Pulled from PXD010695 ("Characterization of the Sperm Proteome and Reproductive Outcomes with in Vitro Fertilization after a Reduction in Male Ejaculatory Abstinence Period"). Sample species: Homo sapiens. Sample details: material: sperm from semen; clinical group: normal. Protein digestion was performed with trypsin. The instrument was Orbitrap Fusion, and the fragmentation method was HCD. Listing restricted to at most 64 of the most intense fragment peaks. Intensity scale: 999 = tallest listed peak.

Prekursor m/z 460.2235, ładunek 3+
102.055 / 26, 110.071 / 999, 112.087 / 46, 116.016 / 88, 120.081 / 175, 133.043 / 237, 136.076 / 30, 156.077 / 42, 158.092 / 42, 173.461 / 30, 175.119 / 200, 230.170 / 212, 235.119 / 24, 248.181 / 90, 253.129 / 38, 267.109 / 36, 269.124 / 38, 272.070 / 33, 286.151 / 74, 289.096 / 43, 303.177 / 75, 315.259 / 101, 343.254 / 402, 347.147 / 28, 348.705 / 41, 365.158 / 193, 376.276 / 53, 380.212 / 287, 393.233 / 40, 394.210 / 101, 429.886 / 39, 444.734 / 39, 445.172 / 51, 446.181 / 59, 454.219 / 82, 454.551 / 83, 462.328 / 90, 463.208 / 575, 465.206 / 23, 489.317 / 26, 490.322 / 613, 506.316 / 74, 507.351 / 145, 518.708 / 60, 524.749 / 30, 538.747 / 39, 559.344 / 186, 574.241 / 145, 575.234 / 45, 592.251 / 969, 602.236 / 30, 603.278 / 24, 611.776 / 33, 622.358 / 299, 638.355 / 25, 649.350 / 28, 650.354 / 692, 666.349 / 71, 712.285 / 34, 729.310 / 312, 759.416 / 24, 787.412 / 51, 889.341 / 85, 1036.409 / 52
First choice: [+229.1629]-LFC[+57.0215]HEC[+57.0215]QR
Confidence: secure
Mods: a TMT 6/10/11-plex tag on the N-terminus, carbamidomethylation on C3 and carbamidomethylation on C6
Mass error: +0.1 ppm
Share of listed intensity explained: 81%
Bond coverage: 7 of 7
Protein: Dynein axonemal heavy chain 6 (DNAH6, Q9C0G6)
Annotation:
  102.055 Imm-E
  110.071 Imm-H
  112.087 Imm-R-NH3
  120.081 Imm-F
  133.043 Imm-C(cam)
  158.092 y1-NH3
  175.119 y1
  230.170 whole tag
  267.109 int(HE)
  286.151 y2-NH3
  289.096 int(C[+57.0215]Q)
  303.177 y2
  315.259 a1
  343.254 b1
  365.158 y5++
  394.210 b4++
  445.172 y6++
  446.181 y3-NH3
  454.219 p-H2O+++
  454.551 p-NH3+++
  462.328 a2
  463.208 y3
  490.322 b2
  518.708 y7++
  538.747 b6++
  574.241 y4-H2O
  592.251 y4
  622.358 a3
  650.354 b3
  712.285 y5-NH3
  729.310 y5
  759.416 a4
  787.412 b4
  889.341 y6
  1036.409 y7